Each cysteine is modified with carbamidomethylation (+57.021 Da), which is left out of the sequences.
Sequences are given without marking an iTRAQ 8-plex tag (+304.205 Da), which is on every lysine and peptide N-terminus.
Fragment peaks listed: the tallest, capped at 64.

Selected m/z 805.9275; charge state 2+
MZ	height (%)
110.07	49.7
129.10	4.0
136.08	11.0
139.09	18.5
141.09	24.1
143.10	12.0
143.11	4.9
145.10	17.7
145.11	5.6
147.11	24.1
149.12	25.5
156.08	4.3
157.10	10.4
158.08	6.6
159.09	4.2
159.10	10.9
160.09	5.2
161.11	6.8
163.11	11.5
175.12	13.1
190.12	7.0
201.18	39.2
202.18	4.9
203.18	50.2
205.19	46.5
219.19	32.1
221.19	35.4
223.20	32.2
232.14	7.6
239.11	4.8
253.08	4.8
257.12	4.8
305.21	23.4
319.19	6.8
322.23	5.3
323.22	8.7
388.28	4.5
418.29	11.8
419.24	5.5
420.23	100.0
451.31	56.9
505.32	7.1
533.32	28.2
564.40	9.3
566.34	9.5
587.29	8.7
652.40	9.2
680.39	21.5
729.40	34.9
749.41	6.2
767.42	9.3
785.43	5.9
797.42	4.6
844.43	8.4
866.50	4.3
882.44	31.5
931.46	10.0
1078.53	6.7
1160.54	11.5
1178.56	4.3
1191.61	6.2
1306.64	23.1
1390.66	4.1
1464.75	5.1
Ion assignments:
ion	m/z
b1	420.23
y1	451.31
y3	729.40
b5	882.44
b2	533.32
whole tag	305.21
b3	680.39
b7	1160.54
immonium Y	136.08
y5	931.46
y2	566.34
b4	767.42
a3	652.40
y4	844.43
a2	505.32
y6	1078.53
b4-H2O	749.41
y7	1191.61
p-NH3^2+	797.42
Assignment: DLFSN[Deamidated]YDK, almost certain
Modifications: deamidation on N5
Monoisotopic mass: 1609.8449 Da
Share of listed intensity explained: 38%
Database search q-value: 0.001
Source protein: Nicotinic acetylcholine receptor subunit alpha 12 (C7M84_009057, A0A3R7SS41)
Position in protein: 39-46
Observed mass: 1609.840 Da

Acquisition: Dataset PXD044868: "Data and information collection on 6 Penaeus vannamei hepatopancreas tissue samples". Material from Penaeus vannamei was analysed. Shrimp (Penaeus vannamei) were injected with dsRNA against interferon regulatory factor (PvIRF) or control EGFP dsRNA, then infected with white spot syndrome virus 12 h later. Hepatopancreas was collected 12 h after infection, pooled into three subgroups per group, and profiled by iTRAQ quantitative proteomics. Conditions of this sample: material: hepatopancreas; treatment: white spot syndrome virus infection; time: 12 h post infection. Protein cleavage by trypsin. For these measurements the instrument was Q Exactive HF.